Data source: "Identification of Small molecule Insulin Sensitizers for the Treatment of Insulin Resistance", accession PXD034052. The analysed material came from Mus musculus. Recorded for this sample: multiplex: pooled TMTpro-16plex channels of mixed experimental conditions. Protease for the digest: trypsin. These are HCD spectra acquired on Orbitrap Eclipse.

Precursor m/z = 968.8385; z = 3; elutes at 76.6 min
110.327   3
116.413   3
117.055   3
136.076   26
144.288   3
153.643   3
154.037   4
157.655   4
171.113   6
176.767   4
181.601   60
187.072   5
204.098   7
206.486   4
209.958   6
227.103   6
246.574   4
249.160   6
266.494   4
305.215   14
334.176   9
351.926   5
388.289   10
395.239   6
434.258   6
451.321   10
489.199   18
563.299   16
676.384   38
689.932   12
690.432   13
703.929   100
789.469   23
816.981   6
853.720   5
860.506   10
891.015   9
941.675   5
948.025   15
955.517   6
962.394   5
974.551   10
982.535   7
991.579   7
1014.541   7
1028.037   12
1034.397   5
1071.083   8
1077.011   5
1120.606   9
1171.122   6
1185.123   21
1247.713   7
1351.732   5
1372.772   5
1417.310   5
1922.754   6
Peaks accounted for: y2 +AN = 204.098, b1 +[TMTpro]-E = 434.258, b2 +E = 563.299, b3 +L = 676.384, b4 +I = 789.469, b5 +A = 860.506, b6 +N = 974.551, b7²⁺ +K[TMTpro] = 703.929, b9²⁺ +PE = 816.981, b11²⁺ +FD = 948.025, b12²⁺ +C[Carbamidomethyl] = 1028.037, y2-NH3 = 187.072, int. LG = 171.113, int. PE = 227.103, int. YLG = 334.176, int. PEFD = 489.199, imm Y = 136.076, cleaved tag = 305.215
First choice: [TMTpro]-EELIANK[TMTpro]PEFDC[Carbamidomethyl]LAEYLGAN
Match confidence: very high, 99%
Modifications: a TMTpro tag on the N-terminus, a TMTpro tag on K7 and carbamidomethylation on C12
Molecular formula: C117[13C]14H204N26[15N]4O41S
Calculated monoisotopic mass: 2903.4872 Da
Error: +2.2 ppm
Backbone bonds with an ion: 11 of 19
Organism: Mus musculus
Neutral mass: 2903.494 Da
Specificity: one end was not made by the enzyme